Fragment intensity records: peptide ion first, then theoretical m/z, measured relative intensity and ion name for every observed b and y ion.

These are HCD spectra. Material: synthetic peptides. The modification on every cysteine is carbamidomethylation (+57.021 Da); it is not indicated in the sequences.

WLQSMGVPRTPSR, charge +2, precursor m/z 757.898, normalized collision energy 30
175.119	100% <y1+>
300.171	39% <b2+>
359.204	29% <y3+>
428.229	21% <b3+>
435.251	5% <y8++>
460.251	21% <y4+>
515.261	5% <b4+>
544.287	8% <y10++>
608.317	52% <y11++>
670.843	44% <b12++>
713.405	25% <y6+>
802.392	14% <b7+>
869.495	15% <y8+>
1087.568	15% <y10+>
1253.646	9% <b11+>
1340.678	30% <b12+>

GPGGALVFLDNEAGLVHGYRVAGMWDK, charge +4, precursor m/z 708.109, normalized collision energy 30
147.113	13% <y1+>
155.081	14% <b2+>
212.103	12% <b3+>
262.140	8% <y2+>
269.124	8% <b4+>
340.162	24% <b5+>
440.549	4% <y11+++>
448.219	7% <y3+>
453.246	28% <b6+>
473.571	2% <y12+++>
511.266	1% <y13+++>
530.273	6% <y14+++>
552.314	35% <b7+>
553.952	10% <y15+++>
563.279	1% <y9++>
591.790	12% <y10++>
634.981	2% <y17+++>
636.281	2% <y5+>
660.319	28% <y11++>
673.323	7% <y18+++>
699.382	25% <b8+>
707.318	4% <y6+>
708.373	100% <b21+++>
709.854	22% <y12++>
711.018	5% <y19+++>
760.041	10% <y20+++>
766.396	10% <y13++>
793.063	2% <y21+++>
794.906	68% <y14++>
812.466	8% <b9+>
824.428	2% <b17++>
830.425	59% <y15++>
892.451	5% <y25+++>
894.946	13% <y16++>
927.493	7% <b10+>
934.471	2% <b19++>
951.968	18% <y17++>
962.488	5% <y8+>
1009.481	31% <y18++>
1041.536	6% <b11+>
1066.023	17% <y19++>
1125.551	2% <y9+>
1139.557	12% <y20++>
1182.572	7% <y10+>
1189.092	2% <y21++>
1319.631	6% <y11+>

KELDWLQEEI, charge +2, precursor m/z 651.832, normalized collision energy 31
132.102	88% <y1+>
258.145	10% <b2+>
261.145	7% <y2+>
371.229	24% <b3+>
390.187	9% <y3+>
393.213	11% <b6++>
486.256	44% <b4+>
518.246	13% <y4+>
672.335	77% <b5+>
785.419	100% <b6+>
913.478	70% <b7+>
1042.520	58% <b8+>
1171.563	39% <b9+>

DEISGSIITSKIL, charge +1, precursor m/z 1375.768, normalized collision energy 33
245.077	49% <b2+>
245.186	5% <y2+>
358.161	60% <b3+>
373.281	28% <y3+>
445.193	34% <b4+>
460.313	23% <y4+>
502.214	18% <b5+>
561.361	45% <y5+>
589.246	100% <b6+>
674.445	32% <y6+>
702.330	71% <b7+>
815.415	43% <b8+>
874.561	3% <y8+>
916.462	22% <b9+>
931.582	6% <y9+>
1003.494	6% <b10+>
1018.614	11% <y10+>
1131.589	9% <b11+>
1244.673	68% <b12+>
1260.741	5% <y12+>

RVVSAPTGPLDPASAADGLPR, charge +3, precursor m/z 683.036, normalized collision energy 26
175.119	2% <y1+>
272.172	15% <y2+>
355.245	7% <b3+>
384.722	2% <b8++>
433.248	22% <b9++>
442.277	20% <y4+>
477.754	67% <y10++>
489.790	6% <b10++>
513.314	39% <b5+>
535.267	10% <y11++>
547.304	16% <b11++>
557.304	13% <y5+>
595.830	10% <b12++>
610.367	1% <b6+>
628.341	28% <y6+>
631.349	8% <b13++>
640.336	15% <y13++>
668.846	5% <y14++>
674.865	6% <b14++>
699.378	22% <y7+>
711.415	31% <b7+>
745.902	2% <b16++>
767.897	6% <y16++>
768.436	57% <b8+>
786.410	37% <y8+>
831.926	3% <b18++>
857.448	11% <y9+>
954.500	100% <y10+>
978.573	16% <b10+>
1069.527	25% <y11+>
1093.600	61% <b11+>
1182.611	4% <y12+>
1261.690	2% <b13+>

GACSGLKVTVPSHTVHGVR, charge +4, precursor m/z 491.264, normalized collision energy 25
129.066	10% <b2+>
175.119	5% <y1+>
289.096	6% <b3+>
330.514	30% <y9+++>
331.209	4% <y3+>
363.537	3% <y10+++>
403.225	7% <y7++>
437.726	4% <b9++>
446.741	5% <y8++>
468.268	7% <y4+>
472.941	5% <y13+++>
487.260	11% <b10++>
495.267	100% <y9++>
529.642	12% <y15+++>
544.802	9% <y10++>
558.653	60% <y16+++>
567.336	3% <y5+>
595.325	12% <y11++>
611.997	76% <y17+++>
635.676	4% <y18+++>
644.860	4% <y12++>
668.384	8% <y6+>
708.907	4% <y13++>
773.397	4% <b8+>
874.445	9% <b9+>
973.514	4% <b10+>
989.528	4% <y9+>

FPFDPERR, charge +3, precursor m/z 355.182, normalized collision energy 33
166.114	9% <y2++>
175.119	23% <y1+>
245.128	4% <b2+>
279.161	100% <y4++>
331.220	4% <y2+>
336.675	4% <y5++>
410.209	19% <y6++>
458.735	13% <y7++>
557.315	12% <y4+>
672.342	2% <y5+>
819.411	1% <y6+>

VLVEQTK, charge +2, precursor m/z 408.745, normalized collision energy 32
147.113	15% <y1+>
213.160	34% <b2+>
248.160	29% <y2+>
376.219	11% <y3+>
505.262	33% <y4+>
604.330	100% <y5+>
717.414	42% <y6+>

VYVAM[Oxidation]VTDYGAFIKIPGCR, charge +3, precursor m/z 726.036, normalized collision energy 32
175.119	15% <y1+>
263.139	94% <b2+>
362.207	12% <b3+>
392.171	4% <y3+>
489.224	100% <y4+>
602.308	23% <y5+>
641.342	22% <y11++>
698.856	11% <y12++>
730.403	41% <y6+>
749.380	30% <y13++>
798.914	30% <y14++>
843.487	15% <y7+>
872.431	17% <y15++>
907.950	28% <y16++>
957.484	29% <y17++>
990.555	18% <y8+>
1061.592	4% <y9+>
1118.614	16% <y10+>
1281.677	5% <y11+>
1497.752	4% <y13+>

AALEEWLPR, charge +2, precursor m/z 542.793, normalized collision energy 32
143.081	22% <b2+>
175.119	10% <y1+>
256.166	18% <b3+>
272.172	58% <y2+>
385.208	5% <b4+>
385.256	24% <y3+>
415.214	1% <y6++>
471.756	3% <y7++>
514.251	3% <b5+>
571.335	64% <y4+>
700.378	91% <y5+>
813.414	2% <b7+>
829.420	100% <y6+>
942.504	42% <y7+>
1013.541	3% <y8+>

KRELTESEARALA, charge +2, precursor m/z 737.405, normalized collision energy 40
203.139	20% <y2+>
274.176	3% <y3+>
285.203	35% <b2+>
379.214	4% <b6++>
414.246	12% <b3+>
422.730	7% <b7++>
430.277	22% <y4+>
487.251	19% <b8++>
501.314	100% <y5+>
522.770	13% <b9++>
527.330	11% <b4+>
600.820	49% <b10++>
630.357	8% <y6+>
636.339	12% <b11++>
673.357	21% <y12++>
692.881	14% <b12++>
717.389	48% <y7+>
757.420	31% <b6+>
844.452	11% <b7+>
846.432	24% <y8+>
947.479	46% <y9+>
973.495	47% <b8+>
1044.532	16% <b9+>
1060.563	38% <y10+>
1189.606	44% <y11+>

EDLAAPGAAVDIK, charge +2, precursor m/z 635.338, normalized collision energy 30
147.113	9% <y1+>
245.077	23% <b2+>
260.197	7% <y2+>
358.161	16% <b3+>
375.224	7% <y3+>
385.724	12% <y8++>
421.243	4% <y9++>
429.198	10% <b4+>
474.292	4% <y4+>
500.235	6% <b5+>
545.329	3% <y5+>
616.366	2% <y6+>
673.388	7% <y7+>
770.441	100% <y8+>
841.478	25% <y9+>
912.515	16% <y10+>
1025.599	2% <y11+>
1123.563	2% <b12+>